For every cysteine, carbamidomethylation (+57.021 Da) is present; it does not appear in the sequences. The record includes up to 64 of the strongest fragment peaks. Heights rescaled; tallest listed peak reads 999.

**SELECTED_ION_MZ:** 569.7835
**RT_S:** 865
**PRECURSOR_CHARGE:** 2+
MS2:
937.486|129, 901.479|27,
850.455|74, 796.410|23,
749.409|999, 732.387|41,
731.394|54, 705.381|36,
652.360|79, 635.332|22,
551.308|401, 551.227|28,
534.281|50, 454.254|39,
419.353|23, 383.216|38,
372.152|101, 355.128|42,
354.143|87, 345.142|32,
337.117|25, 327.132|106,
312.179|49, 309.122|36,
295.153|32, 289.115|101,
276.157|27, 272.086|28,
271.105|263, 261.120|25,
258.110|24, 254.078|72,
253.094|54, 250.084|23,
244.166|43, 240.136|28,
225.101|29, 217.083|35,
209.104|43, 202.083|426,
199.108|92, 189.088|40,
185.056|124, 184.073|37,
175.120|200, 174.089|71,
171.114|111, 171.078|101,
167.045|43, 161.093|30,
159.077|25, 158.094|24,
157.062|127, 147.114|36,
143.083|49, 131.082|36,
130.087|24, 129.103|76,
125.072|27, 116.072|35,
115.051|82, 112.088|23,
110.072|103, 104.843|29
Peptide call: SNSTPTPAAHR
Certainty: firm, 99%
Mods: none
Precursor neutral mass: 1137.552 Da
Ions assigned: 175.120 y1, 312.179 y2, 383.216 y3, 454.254 y4, 551.308 y5, 276.157 y5 2+, 652.360 y6, 749.409 y7, 850.455 y8, 937.486 y9, 202.083 b2, 289.115 b3, 158.094 y1-NH3, 295.153 y2-NH3, 534.281 y5-NH3, 635.332 y6-NH3, 731.394 y7-H2O, 732.387 y7-NH3, 184.073 b2-H2O, 185.056 b2-NH3, 271.105 b3-H2O, 272.086 b3-NH3, 372.152 b4-H2O, 174.089 a2, 261.120 a3, 143.083 internal AA, 161.093 internal ST-CO, 171.078 internal ST-H2O, 171.114 internal TP-CO, 189.088 internal ST, 199.108 internal TP, 209.104 internal AH, 240.136 internal PAA, 110.072 imm(H), 112.088 imm(R-NH3)

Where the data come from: In terms of species, the sample is from Bordetella bronchiseptica. Conditions of this sample: material: cells; medium: Stainer-Scholte medium. Proteolysis: trypsin. The experiment used Q Exactive as its mass spectrometer.